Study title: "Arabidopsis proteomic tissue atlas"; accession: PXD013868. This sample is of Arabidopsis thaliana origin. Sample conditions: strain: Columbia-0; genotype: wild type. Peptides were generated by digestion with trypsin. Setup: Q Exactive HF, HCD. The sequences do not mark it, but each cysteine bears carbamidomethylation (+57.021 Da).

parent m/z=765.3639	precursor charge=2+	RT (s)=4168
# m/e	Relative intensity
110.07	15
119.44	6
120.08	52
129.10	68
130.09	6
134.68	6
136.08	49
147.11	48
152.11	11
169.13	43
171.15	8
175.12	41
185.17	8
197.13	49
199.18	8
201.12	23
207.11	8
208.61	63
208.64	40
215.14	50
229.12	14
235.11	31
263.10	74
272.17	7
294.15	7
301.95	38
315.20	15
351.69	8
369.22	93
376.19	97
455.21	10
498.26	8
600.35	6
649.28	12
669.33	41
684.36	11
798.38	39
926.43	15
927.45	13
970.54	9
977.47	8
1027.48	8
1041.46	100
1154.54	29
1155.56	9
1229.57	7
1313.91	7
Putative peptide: FDLIDQEGNEPPR
Confidence: confident, 99%
Share of listed intensity explained: 51% | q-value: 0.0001
Marked peaks: 1041.46 y9, 376.19 b3, 369.22 y3, 263.10 b2, 120.08 F immonium, 175.12 y1, 669.33 y6, 798.38 y7, 235.11 a2, 1154.54 y10, 201.12 internal DL-CO, 926.43 y8, 229.12 internal DL, 455.21 y8-NH3++, 498.26 y4, 272.17 y2